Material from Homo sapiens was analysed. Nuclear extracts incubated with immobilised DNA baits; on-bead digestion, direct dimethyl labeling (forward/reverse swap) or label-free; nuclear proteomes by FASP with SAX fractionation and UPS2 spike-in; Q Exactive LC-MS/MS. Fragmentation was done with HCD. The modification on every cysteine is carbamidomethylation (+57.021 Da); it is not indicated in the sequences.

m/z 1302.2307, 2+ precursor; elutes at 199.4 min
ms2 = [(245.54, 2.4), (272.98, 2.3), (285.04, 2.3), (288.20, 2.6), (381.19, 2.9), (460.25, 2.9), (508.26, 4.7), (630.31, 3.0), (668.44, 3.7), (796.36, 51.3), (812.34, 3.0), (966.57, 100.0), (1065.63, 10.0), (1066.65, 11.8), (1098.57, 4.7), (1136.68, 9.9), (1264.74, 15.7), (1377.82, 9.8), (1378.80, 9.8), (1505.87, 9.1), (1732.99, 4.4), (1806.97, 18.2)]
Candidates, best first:
1. AISQETLQNLQLQAVPNSGPIIIR, 90%
Source protein: Transcription factor Sp1 (SP1, P08047) | Taxon: Homo sapiens | Observed mass: 2602.447 Da
Explained peaks: {"y2": 288.20, "b6": 630.31, "y6": 668.44, "y9": 966.57, "y10": 1065.63, "b10": 1098.57, "y11": 1136.68, "y12": 1264.74, "y13": 1377.82, "y14": 1505.87, "y16": 1732.99}